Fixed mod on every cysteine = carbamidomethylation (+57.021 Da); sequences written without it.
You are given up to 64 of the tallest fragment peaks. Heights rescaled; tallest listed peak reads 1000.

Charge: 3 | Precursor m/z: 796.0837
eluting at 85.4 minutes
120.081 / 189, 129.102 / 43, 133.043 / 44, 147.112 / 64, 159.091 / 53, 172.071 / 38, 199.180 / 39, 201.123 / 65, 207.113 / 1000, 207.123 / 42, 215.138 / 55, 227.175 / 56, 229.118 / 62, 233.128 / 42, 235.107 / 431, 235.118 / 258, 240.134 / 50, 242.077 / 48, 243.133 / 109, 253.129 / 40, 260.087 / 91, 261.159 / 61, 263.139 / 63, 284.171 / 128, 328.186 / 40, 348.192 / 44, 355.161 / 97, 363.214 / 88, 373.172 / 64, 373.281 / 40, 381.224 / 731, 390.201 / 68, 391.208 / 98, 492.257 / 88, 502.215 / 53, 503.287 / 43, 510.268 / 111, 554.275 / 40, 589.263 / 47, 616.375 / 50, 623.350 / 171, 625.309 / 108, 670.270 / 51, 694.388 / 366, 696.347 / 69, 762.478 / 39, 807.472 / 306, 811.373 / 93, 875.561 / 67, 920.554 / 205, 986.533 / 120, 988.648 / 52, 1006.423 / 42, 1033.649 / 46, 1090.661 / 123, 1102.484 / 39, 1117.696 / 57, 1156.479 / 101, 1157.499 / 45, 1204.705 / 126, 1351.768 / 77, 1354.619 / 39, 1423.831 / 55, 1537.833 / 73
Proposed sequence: SFLDGSLEDAFNGLLLALEPHK (99%)
Precursor error: +3.2 ppm | Explained intensity: 75% | Cleavages seen: 14 of 21 | Neutral mass: 2385.229 Da | Residues the ladder does not order: S1-F2, D4-E8, D9-A10, G13-L14
What each peak is:
* 207.113 = a2
* 381.224 = y3
* 235.107 = b2
* 694.388 = y6
* 807.472 = y7
* 235.118 = int. PH
* 920.554 = y8
* 120.081 = imm. F
* 623.350 = y5
* 284.171 = y2
* 1204.705 = y11
* 1090.661 = y10
* 510.268 = y4
* 243.133 = int. LE
* 260.087 = int. DGS
* 492.257 = y4-H2O
* 363.214 = y3-H2O
* 1351.768 = y12
* 1537.833 = y14
* 201.123 = int. SL
* 147.112 = y1
* 373.172 = int. LDGS
* 229.118 = int. LD
* 261.159 = int. FL
* 227.175 = int. LL
* 215.138 = int. LE-CO
* 242.077 = int. DGS-H2O
* 589.263 = b6-H2O
* 348.192 = b3
* 129.102 = y1-H2O
* 207.123 = int. PH-CO
* 199.180 = int. LL-CO
* 172.071 = int. NG

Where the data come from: organism=Homo sapiens. Recorded for this sample: clinical group: histologically normal; time: adult; material: monocytes; extract: basic reversed-phase peptide fractionation; method: basic reversed-phase fractionation, LTQ Orbitrap Elite; fraction: 05. Proteins were proteolysed with trypsin. Method used for fragmentation: HCD.